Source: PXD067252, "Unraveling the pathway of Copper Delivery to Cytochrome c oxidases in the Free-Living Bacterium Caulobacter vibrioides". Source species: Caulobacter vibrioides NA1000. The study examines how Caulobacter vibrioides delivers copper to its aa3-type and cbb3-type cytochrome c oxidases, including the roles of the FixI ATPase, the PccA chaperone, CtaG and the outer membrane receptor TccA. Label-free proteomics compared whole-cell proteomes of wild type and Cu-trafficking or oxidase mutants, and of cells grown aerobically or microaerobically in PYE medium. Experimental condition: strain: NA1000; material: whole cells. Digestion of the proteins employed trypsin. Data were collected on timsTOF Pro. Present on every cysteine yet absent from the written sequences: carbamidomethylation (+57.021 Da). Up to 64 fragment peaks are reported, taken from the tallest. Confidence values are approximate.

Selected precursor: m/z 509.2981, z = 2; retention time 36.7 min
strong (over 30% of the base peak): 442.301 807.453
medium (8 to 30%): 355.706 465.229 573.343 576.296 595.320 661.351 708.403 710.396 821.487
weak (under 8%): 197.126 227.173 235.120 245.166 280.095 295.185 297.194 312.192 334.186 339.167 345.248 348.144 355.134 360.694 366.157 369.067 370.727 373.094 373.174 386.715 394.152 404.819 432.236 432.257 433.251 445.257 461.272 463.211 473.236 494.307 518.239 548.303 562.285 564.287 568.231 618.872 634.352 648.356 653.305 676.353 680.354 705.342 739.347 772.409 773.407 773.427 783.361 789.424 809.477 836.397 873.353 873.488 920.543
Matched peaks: 807.453 y7 | 442.301 y4 | 573.343 y5 | 355.706 y6^2 | 576.296 b5 | 710.396 y6 | 661.351 int PHMPVV | 465.229 int HMPV | 366.157 int PHM | 445.257 b4 | 235.120 int PH | 772.409 b7 | 463.211 int PHMP | 345.248 y3 | 920.543 y8 | 548.303 a5 | 386.715 b7^2
ID: PLPHMPVVK
Match probability: 0.99
Mods: none
Formula: C48H80N12O10S
Share of listed intensity explained: 58%
Bonds covered: 7 of 8
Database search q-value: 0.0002
Taxon: Caulobacter vibrioides
Neutral mass: 1016.582 Da
Termini: one end was not made by the enzyme
Stretches of unproven order: V8-K9